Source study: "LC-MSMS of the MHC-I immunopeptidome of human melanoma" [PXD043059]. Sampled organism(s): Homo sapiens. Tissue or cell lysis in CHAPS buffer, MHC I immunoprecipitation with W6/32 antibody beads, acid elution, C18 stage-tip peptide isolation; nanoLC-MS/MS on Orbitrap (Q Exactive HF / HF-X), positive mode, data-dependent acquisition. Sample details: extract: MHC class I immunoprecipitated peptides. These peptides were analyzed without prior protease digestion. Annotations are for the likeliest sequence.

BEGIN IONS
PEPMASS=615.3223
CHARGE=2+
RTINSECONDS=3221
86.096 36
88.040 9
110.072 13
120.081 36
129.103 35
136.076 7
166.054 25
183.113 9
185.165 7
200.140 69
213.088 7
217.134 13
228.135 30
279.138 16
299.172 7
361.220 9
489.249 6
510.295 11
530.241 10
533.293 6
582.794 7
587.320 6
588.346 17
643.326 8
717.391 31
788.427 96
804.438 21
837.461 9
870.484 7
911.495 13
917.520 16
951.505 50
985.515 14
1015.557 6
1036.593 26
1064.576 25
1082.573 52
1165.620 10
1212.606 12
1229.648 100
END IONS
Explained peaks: 166.054 y1+; 279.138 y2+; 530.241 y4+; 643.326 y5+; 870.484 y7+; 985.515 y8+; 1082.573 y9+; 587.320 b5+; 837.461 b7+; 951.505 b8+; 217.134 a2+; 86.096 L/I immonium; 88.040 D immonium; 110.072 H immonium; 120.081 F immonium
Rank 1: FPDKVLHNIM[Oxidation]
Reliability: very high
Also possible: none
Chemical formula: C56H88N14O15S
Precursor error: +2.1 ppm
Intensity explained: 34%
Cleavages seen: 8 of 9
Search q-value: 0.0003
From protein: HEAT repeat-containing protein 1 (HEATR1, Q9H583)
Measured neutral mass: 1228.630 Da
Order not fixed by the main ion series: K4-V5